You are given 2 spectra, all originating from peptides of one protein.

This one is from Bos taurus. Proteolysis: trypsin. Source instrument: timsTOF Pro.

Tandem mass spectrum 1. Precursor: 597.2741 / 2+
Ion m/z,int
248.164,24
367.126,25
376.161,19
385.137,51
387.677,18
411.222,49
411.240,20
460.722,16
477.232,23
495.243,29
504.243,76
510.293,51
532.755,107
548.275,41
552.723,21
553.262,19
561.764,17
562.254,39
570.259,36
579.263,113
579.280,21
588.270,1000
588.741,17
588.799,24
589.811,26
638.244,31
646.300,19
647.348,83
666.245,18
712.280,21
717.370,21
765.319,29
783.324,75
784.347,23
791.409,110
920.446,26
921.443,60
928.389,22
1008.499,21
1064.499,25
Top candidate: EGSQ[Deamidated]GSHVYTK [near certain, 99%]
Annotated peaks: 248.164 -> y2, 385.137 -> b4-18, 411.222 -> y3, 460.722 -> y8(2+), 495.243 -> y9-18(2+), 504.243 -> y9(2+), 510.293 -> y4, 532.755 -> y10(2+), 588.270 -> precursor-18(2+), 647.348 -> y5, 666.245 -> b7-18, 717.370 -> y6-17, 765.319 -> b8-18, 783.324 -> b8, 791.409 -> y7, 920.446 -> y8, 928.389 -> b9-18, 1064.499 -> y10

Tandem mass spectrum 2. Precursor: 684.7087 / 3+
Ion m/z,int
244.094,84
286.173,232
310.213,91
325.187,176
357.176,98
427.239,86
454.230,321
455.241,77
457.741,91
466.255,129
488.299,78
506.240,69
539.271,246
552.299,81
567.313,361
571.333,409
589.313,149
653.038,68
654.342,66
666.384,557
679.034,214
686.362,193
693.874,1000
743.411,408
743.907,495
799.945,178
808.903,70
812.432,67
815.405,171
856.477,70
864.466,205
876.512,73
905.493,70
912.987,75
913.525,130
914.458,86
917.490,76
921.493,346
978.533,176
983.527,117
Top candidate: PLNELVPLVYVEDPKGNR [near certain, 99%]
Annotated peaks: 244.094 -> int NE, 286.173 -> y5(2+), 310.213 -> int LVP, 325.187 -> b3, 357.176 -> int LNE, 454.230 -> b4, 457.741 -> y8(2+), 539.271 -> y9(2+), 567.313 -> b5, 571.333 -> y5, 666.384 -> b6, 679.034 -> precursor-17(3+), 686.362 -> y6, 693.874 -> y12(2+), 743.411 -> y13(2+), 743.907 -> y13(2+) iso1, 799.945 -> y14(2+), 815.405 -> y7, 864.466 -> y15(2+), 876.512 -> b8, 912.987 -> y16-17(2+), 914.458 -> y8, 921.493 -> y16(2+)

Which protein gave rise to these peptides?
Alpha-2-macroglobulin (A2M, Q7SIH1).